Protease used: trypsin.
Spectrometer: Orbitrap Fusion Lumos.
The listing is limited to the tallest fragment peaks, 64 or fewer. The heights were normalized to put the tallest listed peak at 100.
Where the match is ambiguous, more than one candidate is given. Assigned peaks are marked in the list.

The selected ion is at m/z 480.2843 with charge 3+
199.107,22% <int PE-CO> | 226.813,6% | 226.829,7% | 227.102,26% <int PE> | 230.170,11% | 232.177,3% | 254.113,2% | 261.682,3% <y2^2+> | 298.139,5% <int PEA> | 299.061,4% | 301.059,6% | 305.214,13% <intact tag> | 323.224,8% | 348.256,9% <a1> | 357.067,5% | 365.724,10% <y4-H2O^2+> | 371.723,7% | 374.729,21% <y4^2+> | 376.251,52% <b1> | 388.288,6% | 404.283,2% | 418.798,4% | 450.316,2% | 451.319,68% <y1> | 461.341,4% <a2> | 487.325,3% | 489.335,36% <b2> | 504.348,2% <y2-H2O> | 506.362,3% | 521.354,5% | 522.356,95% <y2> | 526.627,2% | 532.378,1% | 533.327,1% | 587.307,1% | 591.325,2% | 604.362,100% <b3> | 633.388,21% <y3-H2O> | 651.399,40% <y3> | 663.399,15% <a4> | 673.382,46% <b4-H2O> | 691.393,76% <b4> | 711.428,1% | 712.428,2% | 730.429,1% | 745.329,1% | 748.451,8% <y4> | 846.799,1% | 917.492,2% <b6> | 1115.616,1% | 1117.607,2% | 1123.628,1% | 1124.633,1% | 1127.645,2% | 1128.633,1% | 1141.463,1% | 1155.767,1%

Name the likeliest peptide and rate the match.
[+304.2071]-AIDSPEAK[+304.2071] - 99%

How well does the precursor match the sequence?
Calc. m/z 480.2848, error -1.0 ppm.

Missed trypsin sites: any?
No, none.

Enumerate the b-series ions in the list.
b1, b2, b3, b4 and b6.

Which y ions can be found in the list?
y1, y2, y3 and y4.